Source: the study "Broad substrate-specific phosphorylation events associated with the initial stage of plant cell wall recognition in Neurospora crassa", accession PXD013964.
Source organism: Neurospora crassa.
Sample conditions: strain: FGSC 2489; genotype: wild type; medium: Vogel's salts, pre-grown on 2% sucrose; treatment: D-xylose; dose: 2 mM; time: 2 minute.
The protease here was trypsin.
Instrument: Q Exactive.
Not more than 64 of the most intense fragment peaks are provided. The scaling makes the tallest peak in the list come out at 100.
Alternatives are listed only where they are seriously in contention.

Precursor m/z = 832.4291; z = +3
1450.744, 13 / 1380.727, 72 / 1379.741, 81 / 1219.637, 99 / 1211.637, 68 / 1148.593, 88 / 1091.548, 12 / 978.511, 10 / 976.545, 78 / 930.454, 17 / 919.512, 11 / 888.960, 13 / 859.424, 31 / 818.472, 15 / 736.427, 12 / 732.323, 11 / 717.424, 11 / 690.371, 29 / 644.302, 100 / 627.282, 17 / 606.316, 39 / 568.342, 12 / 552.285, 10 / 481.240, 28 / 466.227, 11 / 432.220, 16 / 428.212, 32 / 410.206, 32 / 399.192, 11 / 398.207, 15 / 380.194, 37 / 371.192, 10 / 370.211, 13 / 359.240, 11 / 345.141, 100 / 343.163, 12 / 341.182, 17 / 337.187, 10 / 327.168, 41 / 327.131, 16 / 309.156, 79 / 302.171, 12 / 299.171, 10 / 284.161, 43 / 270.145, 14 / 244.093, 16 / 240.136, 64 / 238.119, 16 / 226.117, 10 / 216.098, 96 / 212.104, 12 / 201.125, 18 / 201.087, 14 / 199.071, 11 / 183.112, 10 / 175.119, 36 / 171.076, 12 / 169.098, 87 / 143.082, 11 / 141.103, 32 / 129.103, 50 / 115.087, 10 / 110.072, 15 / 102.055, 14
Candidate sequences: {"TSLSSAATPAASAPAPALASKPDNNGK": "strong"}
Molecular formula: C105H175N31O39; Error: -0.4 ppm; Share of listed intensity explained: 39%; Protein: Hydrolase (NCU05387, Q1K8H5); Residues the ladder does not order: T1-L3, S4-T8, P9-S12, P14-A15, P16-L18, S20-K21, P22-D23, N24-K27
Peak annotations:
129.103  y1-H2O
171.076  b2-H2O
240.136  int PAA
270.145  int ATP
284.161  b3-H2O
302.171  b3
327.131  int PDN
327.168  int PAAS
337.187  int APAP
341.182  int KPD
371.192  b4-H2O
428.212  int SKPD
432.220  y4
568.342  int PALASK
606.316  y12 2+
627.282  y6-NH3
644.302  y6
690.371  y14 2+
859.424  y8
888.960  y19 2+
930.454  y9
1211.637  y12
1379.741  y14
1450.744  y15